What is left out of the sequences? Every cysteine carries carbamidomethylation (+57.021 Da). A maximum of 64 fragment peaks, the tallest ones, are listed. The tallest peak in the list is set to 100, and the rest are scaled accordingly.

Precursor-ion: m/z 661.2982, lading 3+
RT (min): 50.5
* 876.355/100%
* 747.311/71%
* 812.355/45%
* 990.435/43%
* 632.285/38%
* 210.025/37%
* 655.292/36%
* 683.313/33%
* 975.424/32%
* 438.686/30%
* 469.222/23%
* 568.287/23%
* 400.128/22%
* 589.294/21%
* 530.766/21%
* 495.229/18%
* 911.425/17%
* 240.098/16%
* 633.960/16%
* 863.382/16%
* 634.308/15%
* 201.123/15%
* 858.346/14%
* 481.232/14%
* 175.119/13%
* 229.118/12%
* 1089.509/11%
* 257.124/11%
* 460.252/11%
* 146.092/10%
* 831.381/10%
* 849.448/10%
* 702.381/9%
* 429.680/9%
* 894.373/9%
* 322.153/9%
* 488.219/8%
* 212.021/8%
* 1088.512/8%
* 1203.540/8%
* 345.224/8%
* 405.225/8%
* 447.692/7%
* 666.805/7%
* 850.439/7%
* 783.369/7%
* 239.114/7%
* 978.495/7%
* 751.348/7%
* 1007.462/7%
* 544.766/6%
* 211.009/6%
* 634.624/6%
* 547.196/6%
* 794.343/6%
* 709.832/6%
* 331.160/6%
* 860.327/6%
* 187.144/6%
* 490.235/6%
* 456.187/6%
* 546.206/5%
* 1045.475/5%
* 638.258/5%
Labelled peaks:
ion	m/z
y_1 +R	175.12
y_2 +M(ox)	322.15
y_3 +F	469.22
y_4 +Y	632.29
y_5 +N(deam)	747.31
y_6 +E	876.36
y_6^2	438.69
y_7 +V	975.42
y_7^2	488.22
y_8 +I	1088.51
y_9 +D	1203.54
y_11^2 +SK	709.83
y_12^2 +F	783.37
y_13^2 +C	863.38
b_2 +QQ	257.12
b_7	894.37
b_7^2	447.69
b_8 +I	1007.46
y_3-CH4SO	405.23
y_4-CH4SO	568.29
y_5-CH4SO	683.31
y_6-CH4SO	812.36
y_6-H2O	858.35
y_6-H2O^2	429.68
y_7-CH4SO	911.43
y_13-CH4SO^2	831.38
b_2-H2O	239.11
b_2-NH3	240.10
b_3-NH3	400.13
b_4-H2O	546.21
b_4-NH3	547.20
b_8-NH3	990.44
b_8-H2O^2	495.23
b_9-NH3	1089.51
b_11-H2O^2	666.81
p-H2O^3	655.29
internal DI-CO	201.12
internal DI	229.12
internal SKD	331.16
Likeliest peptide: QQCFSKDIVEN(deam)YFM(ox)R
ID confidence: confident, 99%
PTMs: deamidation on N11 and oxidation on M14; Calculated monoisotopic mass: 1980.8710 Da; Matched intensity: 75%; Cleavages seen: 12 of 14; From protein: Transcription intermediary factor 1-beta (TRIM28, Q13263); Organism: Homo sapiens; Observed mass: 1980.873 Da

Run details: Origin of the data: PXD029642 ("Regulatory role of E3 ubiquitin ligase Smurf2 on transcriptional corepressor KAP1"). The sample comes from Homo sapiens. Protein digestion was performed with trypsin. MS instrument: Q Exactive | fragmentation: HCD.